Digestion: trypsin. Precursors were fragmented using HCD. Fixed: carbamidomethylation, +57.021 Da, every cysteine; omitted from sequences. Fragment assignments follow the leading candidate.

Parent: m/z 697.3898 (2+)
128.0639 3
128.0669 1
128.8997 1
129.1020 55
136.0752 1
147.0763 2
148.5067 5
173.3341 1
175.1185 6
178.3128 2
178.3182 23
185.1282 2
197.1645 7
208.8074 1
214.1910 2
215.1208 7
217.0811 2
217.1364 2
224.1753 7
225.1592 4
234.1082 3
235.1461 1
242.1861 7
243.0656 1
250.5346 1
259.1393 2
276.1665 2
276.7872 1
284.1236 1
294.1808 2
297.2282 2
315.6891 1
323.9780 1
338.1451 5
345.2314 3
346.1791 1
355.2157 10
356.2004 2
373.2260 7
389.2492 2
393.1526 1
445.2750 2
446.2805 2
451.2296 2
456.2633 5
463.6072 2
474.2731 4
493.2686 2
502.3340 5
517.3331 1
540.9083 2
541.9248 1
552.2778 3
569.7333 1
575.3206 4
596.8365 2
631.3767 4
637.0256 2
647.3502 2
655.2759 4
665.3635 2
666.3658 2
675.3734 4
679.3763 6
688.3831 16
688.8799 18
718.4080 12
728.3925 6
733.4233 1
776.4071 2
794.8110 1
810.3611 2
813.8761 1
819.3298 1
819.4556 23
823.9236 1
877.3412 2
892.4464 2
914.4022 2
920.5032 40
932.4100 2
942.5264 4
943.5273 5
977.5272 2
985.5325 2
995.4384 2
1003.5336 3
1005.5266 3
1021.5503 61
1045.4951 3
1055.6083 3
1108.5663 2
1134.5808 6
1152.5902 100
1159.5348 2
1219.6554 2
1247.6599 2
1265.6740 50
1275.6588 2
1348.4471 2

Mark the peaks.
{"175.12": "y1 +R", "276.17": "y2 +T", "389.25": "y3 +I", "502.33": "y4 +L", "631.38": "y5 +E", "718.41": "y6 +S", "819.46": "y7 +T", "920.50": "y8 +T", "1021.55": "y9 +T", "1152.59": "y10 +M", "1265.67": "y11 +L", "242.19": "b2 +KL", "373.23": "b3 +M", "474.27": "b4 +T", "575.32": "b5 +T", "892.45": "b8 +TSE", "1005.53": "b9 +L", "1219.66": "b11 +IT", "259.14": "y2-NH3", "1003.53": "y9-H2O", "1134.58": "y10-H2O", "1247.66": "y11-H2O", "224.18": "b2-H2O", "225.16": "b2-NH3", "355.22": "b3-H2O", "356.20": "b3-NH3", "456.26": "b4-H2O", "214.19": "a2", "345.23": "a3", "446.28": "a4", "977.53": "a9", "688.38": "prec-H2O²⁺", "688.88": "prec-NH3²⁺", "217.08": "int. SE", "346.18": "int. LMT"}

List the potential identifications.
KLMTTTSELITR (confident)
Further peaks fit a co-eluting peptide: AEHLTLPADVQAK, 2+, precursor 696.88. Ions: b3 338.15, y4 445.28, b4 451.23, b5 552.28, b6 665.36, y7 728.39, y9 942.53, y10 1055.61